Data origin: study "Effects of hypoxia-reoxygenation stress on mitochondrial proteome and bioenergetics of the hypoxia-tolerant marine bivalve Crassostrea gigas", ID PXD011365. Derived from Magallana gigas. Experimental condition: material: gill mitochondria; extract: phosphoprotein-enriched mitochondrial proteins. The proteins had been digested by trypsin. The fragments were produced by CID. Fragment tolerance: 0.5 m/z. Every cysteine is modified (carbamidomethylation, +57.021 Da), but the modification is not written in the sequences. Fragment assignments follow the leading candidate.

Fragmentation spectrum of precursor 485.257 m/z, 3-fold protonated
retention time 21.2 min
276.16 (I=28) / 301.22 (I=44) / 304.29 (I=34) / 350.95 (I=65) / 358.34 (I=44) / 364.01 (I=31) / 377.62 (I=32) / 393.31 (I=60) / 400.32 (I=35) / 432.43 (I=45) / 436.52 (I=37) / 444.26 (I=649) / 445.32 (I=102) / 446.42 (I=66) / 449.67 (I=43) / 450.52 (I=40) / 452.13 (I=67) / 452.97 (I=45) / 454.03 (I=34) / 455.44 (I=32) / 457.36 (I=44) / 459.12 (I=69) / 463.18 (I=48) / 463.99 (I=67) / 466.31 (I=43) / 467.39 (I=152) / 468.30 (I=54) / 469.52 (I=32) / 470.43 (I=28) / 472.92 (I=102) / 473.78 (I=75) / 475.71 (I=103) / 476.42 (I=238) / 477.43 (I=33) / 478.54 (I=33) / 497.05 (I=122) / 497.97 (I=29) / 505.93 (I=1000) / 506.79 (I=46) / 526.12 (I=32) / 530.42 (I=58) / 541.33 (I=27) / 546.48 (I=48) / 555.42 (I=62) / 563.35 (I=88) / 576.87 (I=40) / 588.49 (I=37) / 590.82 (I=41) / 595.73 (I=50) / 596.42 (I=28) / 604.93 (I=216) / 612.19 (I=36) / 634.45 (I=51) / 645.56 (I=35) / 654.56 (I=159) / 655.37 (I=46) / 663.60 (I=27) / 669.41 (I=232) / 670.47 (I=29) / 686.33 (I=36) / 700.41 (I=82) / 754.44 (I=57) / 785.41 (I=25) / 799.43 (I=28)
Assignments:
* 301.22 = a3+
* 444.26 = b4+
* 445.32 = b4+ isotope
* 476.42 = y4+
* 477.43 = y4+ isotope
* 497.05 = y9-H2O++
* 505.93 = y9++
* 541.33 = b5+
* 563.35 = y5+
* 604.93 = b11++
* 654.56 = b12++
* 700.41 = y6+
* 754.44 = b7+
* 799.43 = y7+
What it could be:
1) ATRDPNVHSMVVK (99%)
Molecular formula: C61H104N20O19S
Monoisotopic mass: 1452.7507 Da
Cleavages seen: 8 of 12
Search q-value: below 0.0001
Measured neutral mass: 1452.749 Da
Residues whose order the peaks leave open: A1-D4, M10-V11